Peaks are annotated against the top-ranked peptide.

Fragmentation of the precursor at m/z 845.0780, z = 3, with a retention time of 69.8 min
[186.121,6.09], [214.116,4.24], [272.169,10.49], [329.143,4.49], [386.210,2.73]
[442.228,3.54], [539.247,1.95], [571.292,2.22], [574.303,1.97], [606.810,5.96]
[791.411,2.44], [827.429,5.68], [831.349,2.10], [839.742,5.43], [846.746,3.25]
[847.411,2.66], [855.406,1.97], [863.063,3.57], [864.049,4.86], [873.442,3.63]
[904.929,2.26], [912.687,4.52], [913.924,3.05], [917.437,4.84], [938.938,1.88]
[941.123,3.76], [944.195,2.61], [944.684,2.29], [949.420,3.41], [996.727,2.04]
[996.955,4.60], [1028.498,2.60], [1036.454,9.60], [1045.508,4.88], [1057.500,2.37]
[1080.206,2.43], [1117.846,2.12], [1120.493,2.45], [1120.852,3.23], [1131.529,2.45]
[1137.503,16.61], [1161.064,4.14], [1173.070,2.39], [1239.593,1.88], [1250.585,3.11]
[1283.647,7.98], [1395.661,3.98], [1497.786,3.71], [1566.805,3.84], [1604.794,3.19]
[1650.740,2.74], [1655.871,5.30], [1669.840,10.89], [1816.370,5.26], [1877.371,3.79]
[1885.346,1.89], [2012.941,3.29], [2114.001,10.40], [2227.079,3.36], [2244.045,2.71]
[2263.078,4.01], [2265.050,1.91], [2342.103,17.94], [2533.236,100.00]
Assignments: 272.17 (y2+), 386.21 (y3+), 574.30 (y5+), 949.42 (y8+), 1036.45 (y9+), 1137.50 (y10+), 1250.59 (y11+), 1604.79 (y15+), 214.12 (b2+), 329.14 (b3+), 442.23 (b4+), 1028.50 (b10+), 1283.65 (b13+), 1497.79 (b15+), 1566.81 (b16-H2O+), 2244.05 (b22-H2O+), 2342.10 (b23-NH3+), 186.12 (a2+), 2533.24 (prec+)
Assignment: NVDLTDGDVVIAAITSC(+57.02)TNTSNPR
How sure: firm, 99%
Also possible: nothing close
PTMs: carbamidomethylation on C17; Calculated monoisotopic mass: 2532.2126 Da; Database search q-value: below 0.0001; Order not fixed by the main ion series: N1-V2, T5-V9, I11-A13, C17-N19, T20-S21, P23-R24

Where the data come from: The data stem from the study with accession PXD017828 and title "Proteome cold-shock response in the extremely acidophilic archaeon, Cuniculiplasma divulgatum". The sample is from Cuniculiplasma divulgatum. Sample details: strain: S5 (JCM 30642T); material: cells; medium: modified DSMZ medium 88. Proteolytic enzyme: trypsin.